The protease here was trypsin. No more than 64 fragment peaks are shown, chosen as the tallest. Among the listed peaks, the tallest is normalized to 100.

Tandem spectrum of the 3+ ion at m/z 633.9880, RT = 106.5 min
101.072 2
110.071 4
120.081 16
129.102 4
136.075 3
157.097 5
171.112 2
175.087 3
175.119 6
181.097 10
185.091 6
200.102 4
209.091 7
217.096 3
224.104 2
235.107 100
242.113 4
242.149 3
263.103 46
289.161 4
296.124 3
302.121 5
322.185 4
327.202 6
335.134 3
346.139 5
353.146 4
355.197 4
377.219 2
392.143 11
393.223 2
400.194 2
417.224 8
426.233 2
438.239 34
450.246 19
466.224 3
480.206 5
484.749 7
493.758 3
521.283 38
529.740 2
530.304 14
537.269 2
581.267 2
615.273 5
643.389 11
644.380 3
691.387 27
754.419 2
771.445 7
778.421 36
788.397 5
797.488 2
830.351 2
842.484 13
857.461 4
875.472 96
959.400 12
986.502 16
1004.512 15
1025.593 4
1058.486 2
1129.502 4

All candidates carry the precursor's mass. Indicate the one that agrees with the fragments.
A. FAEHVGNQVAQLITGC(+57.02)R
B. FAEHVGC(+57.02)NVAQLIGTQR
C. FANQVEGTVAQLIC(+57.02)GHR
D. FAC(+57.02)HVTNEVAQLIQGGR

Candidate D.

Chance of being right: 99%
Matched peaks: 101.072: Q immonium, 110.071: H immonium, 120.081: F immonium, 175.119: y1, 289.161: y3, 400.194: y4-NH3, 417.224: y4, 480.206: b8(2+), 529.740: b9(2+), 530.304: y5, 615.273: b5, 643.389: y6, 754.419: y7-NH3, 771.445: y7, 830.351: b7, 842.484: y8, 959.400: b8, 1058.486: b9, 1129.502: b10